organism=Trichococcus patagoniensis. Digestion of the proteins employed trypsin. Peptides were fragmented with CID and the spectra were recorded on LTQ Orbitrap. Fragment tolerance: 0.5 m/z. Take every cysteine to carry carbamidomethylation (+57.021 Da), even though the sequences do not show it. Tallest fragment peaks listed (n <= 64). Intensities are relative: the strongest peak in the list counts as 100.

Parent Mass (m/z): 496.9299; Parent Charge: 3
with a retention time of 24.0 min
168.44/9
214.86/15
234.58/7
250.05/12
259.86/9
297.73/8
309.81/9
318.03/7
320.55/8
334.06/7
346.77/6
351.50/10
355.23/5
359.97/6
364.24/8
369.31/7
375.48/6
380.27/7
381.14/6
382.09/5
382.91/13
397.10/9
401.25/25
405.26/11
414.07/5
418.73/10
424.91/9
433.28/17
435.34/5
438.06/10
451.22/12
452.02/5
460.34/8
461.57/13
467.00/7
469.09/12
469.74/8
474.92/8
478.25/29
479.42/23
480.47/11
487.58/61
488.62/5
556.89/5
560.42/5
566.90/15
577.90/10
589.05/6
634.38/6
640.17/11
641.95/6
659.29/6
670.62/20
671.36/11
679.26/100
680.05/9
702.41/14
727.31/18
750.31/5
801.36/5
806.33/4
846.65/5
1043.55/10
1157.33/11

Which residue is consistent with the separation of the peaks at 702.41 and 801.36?
The distance between the peaks is 98.95, which fits the residue mass of valine (V), 99.07.

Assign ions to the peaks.
318.03 = b3, 351.50 = y6^2, 401.25 = y7^2, 634.38 = b11-H2O^2, 641.95 = y11-H2O^2, 679.26 = y12^2, 702.41 = y6, 801.36 = y7, 1043.55 = y9, 1157.33 = b10

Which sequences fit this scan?
MGEQIEVQIEKGK, 99%

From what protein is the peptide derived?
Pyruvate carboxylase (C8U37_10548, A0A2T5IMW3), residues 1007 to 1019.